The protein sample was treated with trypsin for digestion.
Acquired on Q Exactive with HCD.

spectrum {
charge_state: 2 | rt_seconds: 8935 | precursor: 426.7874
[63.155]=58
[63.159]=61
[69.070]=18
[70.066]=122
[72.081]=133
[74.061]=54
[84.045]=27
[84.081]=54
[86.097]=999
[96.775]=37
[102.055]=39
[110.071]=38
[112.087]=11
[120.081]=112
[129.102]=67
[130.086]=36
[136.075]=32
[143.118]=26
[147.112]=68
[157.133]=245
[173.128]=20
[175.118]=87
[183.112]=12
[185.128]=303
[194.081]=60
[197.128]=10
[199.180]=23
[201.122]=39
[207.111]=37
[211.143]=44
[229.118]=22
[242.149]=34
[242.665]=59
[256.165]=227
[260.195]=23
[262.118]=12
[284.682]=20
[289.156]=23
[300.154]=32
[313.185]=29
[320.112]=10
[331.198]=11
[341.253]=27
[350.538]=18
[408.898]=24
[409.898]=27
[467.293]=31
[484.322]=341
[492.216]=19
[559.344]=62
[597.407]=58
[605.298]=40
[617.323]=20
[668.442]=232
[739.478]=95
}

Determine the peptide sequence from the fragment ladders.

With a charge of 2+, the precursor at m/z 426.7874 amounts to 851.560 Da as a neutral molecule.

In the y series, reading runs from the C-terminus and begins at water plus a proton (19.018):
y1 175.118: +156.100 = R
y? 484.322: +309.204 = residues not identified by this step
y? 597.407: +113.085 = L/I
y? 668.442: +71.035 = A
y? 739.478: +71.036 = A
Difference between MH+ and the last y ion: 113.09 = L/I

From a start of one proton (1.007), the b ions read from the N-terminal end:
b2 185.128: +184.121 = possibly A + L/I (order not shown)
b3 256.165: +71.037 = A

What the steps support is LAAL[309.204 Da]R; they leave the rest open. Mass does not tell L from I, so L stands for either.

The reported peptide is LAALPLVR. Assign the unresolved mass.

PLV accounts for the 309.204 gap (calc. 309.205).
Calculated mass 851.559 Da; observed 851.560 Da.

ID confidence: 98%
Fragment assignments:
Imm-P 70.07
Imm-V 72.08
Imm-L/I 86.10
Imm-R-NH3 112.09
a2+ 157.13
y1+ 175.12
b2+ 185.13
int. LP 211.14
y4++ 242.67
b3+ 256.17
y4-NH3+ 467.29
y4+ 484.32
y5+ 597.41
y6+ 668.44
y7+ 739.48